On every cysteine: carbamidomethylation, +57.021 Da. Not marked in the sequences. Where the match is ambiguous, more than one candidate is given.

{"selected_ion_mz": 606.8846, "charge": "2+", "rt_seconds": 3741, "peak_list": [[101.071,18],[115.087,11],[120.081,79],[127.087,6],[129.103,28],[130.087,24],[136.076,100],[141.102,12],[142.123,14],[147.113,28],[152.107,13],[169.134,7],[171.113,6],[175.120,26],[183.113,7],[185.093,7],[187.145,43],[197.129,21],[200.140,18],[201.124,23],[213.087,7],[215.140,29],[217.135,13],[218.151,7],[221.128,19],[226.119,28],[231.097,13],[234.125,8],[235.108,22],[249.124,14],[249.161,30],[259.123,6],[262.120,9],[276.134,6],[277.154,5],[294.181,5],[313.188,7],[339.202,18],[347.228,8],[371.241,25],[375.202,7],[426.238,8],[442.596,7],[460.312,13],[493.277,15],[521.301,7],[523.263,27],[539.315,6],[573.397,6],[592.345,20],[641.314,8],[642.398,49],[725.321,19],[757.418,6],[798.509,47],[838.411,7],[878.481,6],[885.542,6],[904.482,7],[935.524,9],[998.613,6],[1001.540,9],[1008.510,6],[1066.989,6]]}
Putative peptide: LTLSPQLLSLK (confidence 99%)
Molecular formula: C56H101N13O16; Intensity explained: 29%; Protein: Uncharacterized protein (HMPREF9195_01359, A0AA87TGH2); Precursor neutral mass: 1211.755 Da; Order not shown by the fragments: L1-T2, P5-Q6, S9-L10
Assignments: y7 at 798.509, a2 at 187.145, b2 at 215.140, y1-H2O at 129.103, y1 at 147.113, y1-NH3 at 130.087, b2-H2O at 197.129, int(PQL) at 339.202, Q immonium at 101.071, y4 at 460.312, int(LSPQ) at 426.238, y3 at 347.228, int(PQLLS) at 539.315, y5 at 573.397, y8 at 885.542, y9 at 998.613

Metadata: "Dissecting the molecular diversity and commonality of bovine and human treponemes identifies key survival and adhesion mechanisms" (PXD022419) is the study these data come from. Recorded for this sample: organism: Treponema sp. T19; material: cell pellet. Peptides were generated by digestion with trypsin. Instrument: Q Exactive.